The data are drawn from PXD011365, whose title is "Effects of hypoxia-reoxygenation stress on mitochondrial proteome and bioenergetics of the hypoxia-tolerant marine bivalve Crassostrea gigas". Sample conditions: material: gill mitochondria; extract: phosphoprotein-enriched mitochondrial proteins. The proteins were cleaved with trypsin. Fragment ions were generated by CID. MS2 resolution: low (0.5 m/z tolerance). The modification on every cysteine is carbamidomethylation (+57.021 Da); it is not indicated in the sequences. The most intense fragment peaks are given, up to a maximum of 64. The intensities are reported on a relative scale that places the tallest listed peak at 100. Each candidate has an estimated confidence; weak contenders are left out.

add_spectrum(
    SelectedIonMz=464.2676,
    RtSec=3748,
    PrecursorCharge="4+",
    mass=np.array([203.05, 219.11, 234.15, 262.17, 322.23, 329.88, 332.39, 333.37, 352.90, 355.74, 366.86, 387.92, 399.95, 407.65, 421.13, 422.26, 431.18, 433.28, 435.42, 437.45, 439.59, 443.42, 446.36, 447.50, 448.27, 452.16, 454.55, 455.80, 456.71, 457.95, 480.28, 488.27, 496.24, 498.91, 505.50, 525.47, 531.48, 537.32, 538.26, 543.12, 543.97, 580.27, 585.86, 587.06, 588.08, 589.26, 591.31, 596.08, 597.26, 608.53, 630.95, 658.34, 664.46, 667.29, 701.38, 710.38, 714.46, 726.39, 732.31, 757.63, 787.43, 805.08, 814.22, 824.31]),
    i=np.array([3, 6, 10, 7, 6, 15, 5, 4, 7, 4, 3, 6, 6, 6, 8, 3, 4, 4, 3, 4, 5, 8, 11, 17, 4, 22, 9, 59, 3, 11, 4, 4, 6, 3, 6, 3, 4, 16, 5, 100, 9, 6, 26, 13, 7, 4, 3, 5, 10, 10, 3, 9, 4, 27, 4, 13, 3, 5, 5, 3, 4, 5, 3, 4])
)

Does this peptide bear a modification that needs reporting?
The answer is no.

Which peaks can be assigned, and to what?
446.36 y4
787.43 y7 +PED
443.42 y11^3
543.12 y14^3 +LSV
585.86 y15^3 +K

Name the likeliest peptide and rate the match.
VKLSVHQFKPEDISVK 0.98